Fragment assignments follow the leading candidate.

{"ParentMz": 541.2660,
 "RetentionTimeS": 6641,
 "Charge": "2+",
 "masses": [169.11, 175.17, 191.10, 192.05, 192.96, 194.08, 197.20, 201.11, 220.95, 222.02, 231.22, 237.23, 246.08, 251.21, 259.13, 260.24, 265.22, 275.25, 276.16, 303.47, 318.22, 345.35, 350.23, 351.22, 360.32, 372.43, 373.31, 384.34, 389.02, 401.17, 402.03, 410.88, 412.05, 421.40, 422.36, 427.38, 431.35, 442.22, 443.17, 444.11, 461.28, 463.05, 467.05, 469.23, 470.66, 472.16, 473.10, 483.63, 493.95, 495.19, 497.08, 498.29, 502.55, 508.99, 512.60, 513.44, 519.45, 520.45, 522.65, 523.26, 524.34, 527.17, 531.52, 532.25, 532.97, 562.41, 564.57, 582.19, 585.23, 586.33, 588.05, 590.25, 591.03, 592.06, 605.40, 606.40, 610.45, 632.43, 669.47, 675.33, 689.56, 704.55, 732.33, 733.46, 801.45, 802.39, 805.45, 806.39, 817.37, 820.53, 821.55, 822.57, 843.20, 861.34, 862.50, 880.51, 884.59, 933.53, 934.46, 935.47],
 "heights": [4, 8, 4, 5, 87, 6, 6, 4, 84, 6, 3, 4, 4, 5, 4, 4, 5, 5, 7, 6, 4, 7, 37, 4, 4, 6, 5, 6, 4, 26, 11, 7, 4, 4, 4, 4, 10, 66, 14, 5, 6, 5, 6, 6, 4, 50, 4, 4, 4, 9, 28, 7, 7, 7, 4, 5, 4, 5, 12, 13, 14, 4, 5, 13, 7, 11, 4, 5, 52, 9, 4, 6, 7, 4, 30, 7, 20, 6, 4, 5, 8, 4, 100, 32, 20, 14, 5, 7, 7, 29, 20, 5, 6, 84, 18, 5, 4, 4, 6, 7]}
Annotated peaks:
- 472.16: y4
- 585.23: y5
- 732.33: y6
- 861.34: y7
- 431.35: y7^2
- 220.95: b2
- 350.23: b3
- 497.08: b4
- 192.96: a2
- 532.25: parent-18^2
- 351.22: b3 isotope
- 473.10: y4 isotope
- 586.33: y5 isotope
- 733.46: y6 isotope
- 862.50: y7 isotope
Plausible peptides:
- GYEFIN(-17.03)DIK - 75%
Precursor neutral mass: 1080.517 Da

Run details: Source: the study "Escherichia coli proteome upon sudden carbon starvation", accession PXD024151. This sample is of Escherichia coli origin. Conditions of this sample: material: cells. Proteolytic enzyme: trypsin. Acquisition details: instrument LTQ Orbitrap Elite, fragmentation CID. Expect fragment mass errors of up to 0.5 m/z.